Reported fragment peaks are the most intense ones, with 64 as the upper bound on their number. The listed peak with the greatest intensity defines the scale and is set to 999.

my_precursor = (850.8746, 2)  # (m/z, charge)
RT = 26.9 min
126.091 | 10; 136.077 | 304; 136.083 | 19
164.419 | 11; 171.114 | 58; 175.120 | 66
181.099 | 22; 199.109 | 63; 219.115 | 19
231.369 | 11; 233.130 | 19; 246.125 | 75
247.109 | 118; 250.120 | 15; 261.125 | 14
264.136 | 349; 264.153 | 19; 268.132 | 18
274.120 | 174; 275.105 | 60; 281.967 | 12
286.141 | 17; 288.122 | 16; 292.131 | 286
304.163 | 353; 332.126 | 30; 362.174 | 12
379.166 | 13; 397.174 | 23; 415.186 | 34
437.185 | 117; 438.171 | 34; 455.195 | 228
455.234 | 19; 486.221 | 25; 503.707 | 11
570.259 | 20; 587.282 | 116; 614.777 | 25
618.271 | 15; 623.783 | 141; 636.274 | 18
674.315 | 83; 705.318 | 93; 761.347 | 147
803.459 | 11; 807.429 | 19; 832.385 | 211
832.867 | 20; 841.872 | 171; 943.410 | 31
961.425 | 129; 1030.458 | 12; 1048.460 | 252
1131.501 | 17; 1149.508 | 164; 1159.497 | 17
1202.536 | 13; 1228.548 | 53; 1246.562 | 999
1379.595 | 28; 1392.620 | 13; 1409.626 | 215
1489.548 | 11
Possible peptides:
- QYYPTSEASSPADER 0.99
Modified residues: none
Chemical formula: C72H105N19O29
Error: +1.2 ppm
Organism: Trichoplusia ni
Order taken from the database: Q1-Y2, P11-D13
Peak identities: 1246.562 = y12; 304.163 = y2; 264.136 = a2; 136.077 = imm. Y; 292.131 = b2; 1048.460 = y10; 455.195 = b3; 1409.626 = y13; 832.385 = y8; 274.120 = b2-H2O; 841.872 = precursor-H2O²⁺; 1149.508 = y11; 761.347 = y7; 623.783 = y12²⁺; 961.425 = y9; 437.185 = b3-H2O; 587.282 = y5; 705.318 = y13²⁺; 674.315 = y6; 175.120 = y1; 199.109 = PT internal; 275.105 = b2-NH3; 171.114 = PT-CO internal; 1228.548 = y12-H2O; 438.171 = b3-NH3; 415.186 = PTSE internal; 943.410 = y9-H2O; 1379.595 = b13-H2O; 614.777 = y12-H2O²⁺; 486.221 = PTSEA internal; 181.099 = PT-H2O internal; 570.259 = y5-NH3; 233.130 = YP-CO internal; 268.132 = PTS-H2O internal; 636.274 = b5-NH3; 286.141 = PTS internal; 1131.501 = y11-H2O; 288.122 = SEA internal; 261.125 = YP internal; 362.174 = YPT internal; 1030.458 = y10-H2O

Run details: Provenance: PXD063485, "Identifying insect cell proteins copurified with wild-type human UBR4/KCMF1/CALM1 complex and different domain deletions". The origin of the sample is Trichoplusia ni. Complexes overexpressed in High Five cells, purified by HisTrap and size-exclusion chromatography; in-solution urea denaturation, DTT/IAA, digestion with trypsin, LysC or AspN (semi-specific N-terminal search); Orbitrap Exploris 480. Experimental condition: strain: High Five cells; material: purified recombinant human UBR4/KCMF1/CALM1 complex with copurified insect proteins; extract: HisTrap affinity and size-exclusion purification. The digest was prepared with trypsin. MS/MS on Orbitrap Exploris 480, fragmentation by HCD.